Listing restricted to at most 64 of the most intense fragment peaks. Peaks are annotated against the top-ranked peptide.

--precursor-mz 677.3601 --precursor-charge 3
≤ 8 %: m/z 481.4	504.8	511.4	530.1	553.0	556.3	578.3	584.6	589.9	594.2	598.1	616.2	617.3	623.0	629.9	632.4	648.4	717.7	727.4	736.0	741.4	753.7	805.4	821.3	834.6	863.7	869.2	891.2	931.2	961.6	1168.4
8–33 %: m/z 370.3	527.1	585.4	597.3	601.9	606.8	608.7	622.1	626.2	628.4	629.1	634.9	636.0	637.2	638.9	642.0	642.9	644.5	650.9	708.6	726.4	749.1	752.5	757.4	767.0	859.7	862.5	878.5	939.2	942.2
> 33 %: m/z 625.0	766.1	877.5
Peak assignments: y8 2+ = 481.4, y5 or b5 = 597.3, y16 3+ = 628.4, y6 = 726.4, y6 M+1 = 727.4, y13 2+ = 766.1, y7 = 862.5, y15 2+ = 877.5, y16 2+ = 942.2, y8 = 961.6, b10 = 1168.4
Ranking:
1) FESK[Label:13C(6)15N(2)]PQSQEVK[Label:13C(6)15N(2)]ENQTVK[Label:13C(6)15N(2)] - 0.99
Mods: a heavy SILAC label on K4, a heavy SILAC label on K11 and a heavy SILAC label on K17
Calculated monoisotopic mass: 2029.0542 Da
Mass error: +2.1 ppm
Backbone bonds with an ion: 6 of 16
Source protein: Myosin light chain kinase, smooth muscle (MYLK, Q15746)
Organism: Homo sapiens
Order not shown by the fragments: S3-K4, P5-E9, E12-K17

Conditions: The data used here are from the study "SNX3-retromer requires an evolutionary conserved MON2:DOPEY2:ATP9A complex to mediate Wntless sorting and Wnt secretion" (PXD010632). The material is from Homo sapiens. Experimental condition: strain: RPE-1; material: cell lysate; extract: GFP nanotrap immunoprecipitation; silac channels: GFP (light), GFP-SNX3 (medium), GFP-SNX12 (heavy). Cleaved with trypsin. Acquisition: CID on LTQ Orbitrap Velos. The fragment scans are low resolution (about ±0.5 m/z).